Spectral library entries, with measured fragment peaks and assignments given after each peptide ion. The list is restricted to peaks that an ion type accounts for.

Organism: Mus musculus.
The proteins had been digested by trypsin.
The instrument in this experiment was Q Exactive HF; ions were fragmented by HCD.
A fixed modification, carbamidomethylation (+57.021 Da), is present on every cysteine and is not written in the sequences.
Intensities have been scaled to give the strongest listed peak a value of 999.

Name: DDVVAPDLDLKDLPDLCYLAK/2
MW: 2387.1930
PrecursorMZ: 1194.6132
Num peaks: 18
213.0865 127 internal-PD
218.1488 146 y2
326.1708 135 internal-PDL
330.1297 999 b3
331.2325 177 y3
429.1973 406 b4
441.1960 261 internal-PDLD
494.3012 141 y4
500.2374 163 b5
944.9904 221 y16^2
945.4871 328 y16^2 iso1
979.4897 623 y8
1092.5679 302 y9
1207.5986 333 y10
1335.6929 194 y11
1448.7874 288 y12
1621.7750 170 b15
1889.0034 689 y16
Confidence: highly likely

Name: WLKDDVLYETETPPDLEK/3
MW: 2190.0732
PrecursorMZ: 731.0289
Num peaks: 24
159.0916 96 immonium W
258.1442 47 y2-H2O
272.1764 76 a2
310.1400 92 internal-PPD
326.1701 56 internal-PDL
349.6884 118 y6^2
389.2385 90 y3
423.2244 53 internal-PPDL
506.2556 51 y9-H2O^2
552.2665 93 internal-PPDLE
601.3236 183 y5
680.3623 95 y6-H2O
698.3724 999 y6
757.3846 210 b6
781.4069 50 y7-H2O
799.4221 437 y7
870.4729 332 b7
910.4588 70 y8-H2O
928.4558 136 y8
1029.5087 222 y9
1033.5443 117 b8
1140.5428 73 y10-H2O
1158.5518 81 y10
1162.5762 54 b9
Confidence: almost certain

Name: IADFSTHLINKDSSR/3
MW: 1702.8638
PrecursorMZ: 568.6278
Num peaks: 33
120.0808 354 immonium F
157.1333 589 a2
175.1187 121 y1
185.1284 391 b2
203.0661 41 internal-DS
235.1069 139 internal-FS
239.1115 46 internal-TH
251.1497 77 internal-HL
262.1474 35 y2
263.1022 73 internal-DF
300.1557 163 b3
326.1479 46 internal-STH
349.1823 407 y3
352.1996 71 internal-THL
464.2118 205 y4
526.7736 46 y9-NH3^2
535.2921 289 y9^2
585.8123 157 y10^2
592.3007 145 y5
629.3296 303 y11^2
702.8625 488 y12^2
706.3476 406 y6
751.3713 95 y13-H2O^2
760.3766 878 y13^2
772.3571 122 b7
787.3881 82 y14-NH3^2
795.8943 999 y14^2
802.4049 66 y7-NH3
819.4308 644 y7
885.4479 97 b8
932.5139 560 y8
1069.5721 280 y9
1170.6196 62 y10
Confidence: almost certain

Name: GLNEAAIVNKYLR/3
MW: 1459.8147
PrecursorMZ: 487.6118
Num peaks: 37
102.0553 62 immonium E
136.0755 56 immonium Y
143.1178 999 a2
157.1334 54 internal-AI-CO
158.0921 32 y1-NH3
171.1127 190 b2
175.1190 232 y1
185.1288 36 internal-AI
201.0866 56 internal-EA
216.0971 128 internal-NE-CO
226.0820 73 internal-NE-H2O
244.0926 235 internal-NE
256.1652 54 internal-AAI
271.1761 60 y2-NH3
272.1227 35 internal-EAA
284.1969 30 internal-AIV
285.1562 28 b3
288.2024 455 y2
297.1191 29 internal-NEA-H2O
315.1291 188 internal-NEA
347.2040 37 y5^2
386.1663 134 internal-NEAA
396.7398 104 y6^2
451.2664 117 y3
453.2863 96 y7^2
524.3191 163 y9^2
579.3638 101 y4
579.8372 48 y10-H2O^2
588.8397 70 y10^2
637.3511 80 y11-NH3^2
645.8600 164 y11^2
676.3766 49 y5-NH3
693.4031 338 y5
792.4723 513 y6
905.5578 256 y7
976.5944 250 y8
1047.6290 177 y9
Confidence: almost certain